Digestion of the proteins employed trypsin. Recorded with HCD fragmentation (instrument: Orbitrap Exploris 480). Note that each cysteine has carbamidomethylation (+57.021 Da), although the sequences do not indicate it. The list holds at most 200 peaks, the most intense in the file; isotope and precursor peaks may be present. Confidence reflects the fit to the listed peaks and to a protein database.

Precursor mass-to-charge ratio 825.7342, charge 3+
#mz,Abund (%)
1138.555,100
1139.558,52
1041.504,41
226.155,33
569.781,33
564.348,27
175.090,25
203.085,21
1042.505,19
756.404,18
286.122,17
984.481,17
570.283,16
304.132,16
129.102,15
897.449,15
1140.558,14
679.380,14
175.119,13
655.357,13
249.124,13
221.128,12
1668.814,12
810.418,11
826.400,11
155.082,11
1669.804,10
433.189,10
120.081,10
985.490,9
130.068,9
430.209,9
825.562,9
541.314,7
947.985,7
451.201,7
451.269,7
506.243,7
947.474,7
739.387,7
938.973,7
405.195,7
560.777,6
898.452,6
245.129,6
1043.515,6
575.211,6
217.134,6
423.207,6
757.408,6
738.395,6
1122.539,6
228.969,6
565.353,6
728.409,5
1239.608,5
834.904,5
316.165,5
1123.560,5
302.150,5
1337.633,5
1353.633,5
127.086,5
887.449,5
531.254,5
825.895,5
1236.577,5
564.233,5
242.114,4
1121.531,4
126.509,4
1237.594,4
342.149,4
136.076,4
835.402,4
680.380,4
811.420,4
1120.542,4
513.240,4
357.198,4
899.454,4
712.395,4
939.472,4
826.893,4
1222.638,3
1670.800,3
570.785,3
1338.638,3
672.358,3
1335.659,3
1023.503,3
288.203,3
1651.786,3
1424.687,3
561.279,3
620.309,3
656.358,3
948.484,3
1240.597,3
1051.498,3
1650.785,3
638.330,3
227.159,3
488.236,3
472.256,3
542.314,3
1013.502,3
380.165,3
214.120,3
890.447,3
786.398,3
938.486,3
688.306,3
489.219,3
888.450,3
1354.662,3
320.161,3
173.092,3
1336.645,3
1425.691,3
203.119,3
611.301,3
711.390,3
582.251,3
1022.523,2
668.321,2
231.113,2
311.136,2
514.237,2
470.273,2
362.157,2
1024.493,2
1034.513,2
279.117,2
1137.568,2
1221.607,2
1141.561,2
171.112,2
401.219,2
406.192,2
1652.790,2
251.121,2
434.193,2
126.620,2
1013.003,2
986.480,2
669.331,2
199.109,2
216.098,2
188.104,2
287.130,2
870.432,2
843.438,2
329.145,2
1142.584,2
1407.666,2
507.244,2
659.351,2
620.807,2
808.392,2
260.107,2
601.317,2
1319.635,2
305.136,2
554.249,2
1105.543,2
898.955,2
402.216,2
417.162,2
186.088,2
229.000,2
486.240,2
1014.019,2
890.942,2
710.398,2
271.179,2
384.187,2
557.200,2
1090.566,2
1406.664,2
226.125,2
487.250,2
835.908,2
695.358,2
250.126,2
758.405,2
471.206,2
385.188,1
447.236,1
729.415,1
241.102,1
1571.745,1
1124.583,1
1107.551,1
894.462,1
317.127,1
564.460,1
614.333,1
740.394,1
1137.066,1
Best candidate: unidentified
Neutral mass: 2474.181 Da